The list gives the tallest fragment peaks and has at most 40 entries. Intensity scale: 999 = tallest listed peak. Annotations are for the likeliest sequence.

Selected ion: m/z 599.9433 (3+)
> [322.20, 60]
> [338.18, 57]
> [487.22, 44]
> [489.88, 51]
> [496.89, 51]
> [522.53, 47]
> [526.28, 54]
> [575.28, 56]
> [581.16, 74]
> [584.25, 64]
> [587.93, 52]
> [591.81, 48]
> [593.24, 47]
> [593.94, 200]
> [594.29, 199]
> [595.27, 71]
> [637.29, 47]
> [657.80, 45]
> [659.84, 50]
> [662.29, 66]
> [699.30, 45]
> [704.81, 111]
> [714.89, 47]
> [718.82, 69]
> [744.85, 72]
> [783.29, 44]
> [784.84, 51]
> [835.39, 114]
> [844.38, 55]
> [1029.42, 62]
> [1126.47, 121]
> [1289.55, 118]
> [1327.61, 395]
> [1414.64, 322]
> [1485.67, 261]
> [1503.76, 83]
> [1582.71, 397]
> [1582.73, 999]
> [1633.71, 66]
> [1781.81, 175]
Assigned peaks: 594.29: y4; 1327.61: y10; 1414.64: y11 +S; 1485.67: y12 +A; 1582.73: y13 +P; 835.39: y14²⁺ +S; 699.30: y11-NH3²⁺; 662.29: b12-H2O²⁺; 1633.71: b14-H2O; 593.94: parent-H2O³⁺
Plausible peptides:
* QSPASPDRDYSHYFK, 0.90
Error: -2.1 ppm
Explained intensity: 53%
Backbone bonds with an ion: 6 of 14
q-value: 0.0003
Source protein: Keratin, type I cytoskeletal 15 (Krt15, Q61414)
Residues: 137-151
Organism: Mus musculus
Neutral mass: 1796.808 Da

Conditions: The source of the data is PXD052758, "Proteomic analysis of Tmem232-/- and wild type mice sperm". Sample from Mus musculus. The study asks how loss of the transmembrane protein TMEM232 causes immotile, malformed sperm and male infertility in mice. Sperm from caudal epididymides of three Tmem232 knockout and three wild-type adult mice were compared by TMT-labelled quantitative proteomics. Conditions of this sample: material: sperm from caudal epididymis; time: 8 weeks old; multiplexed genotypes: Tmem232 knockout and wild type. Digestion protease: trypsin. Instrument | timsTOF Pro. Note that fragments of known charge are reported as if singly charged.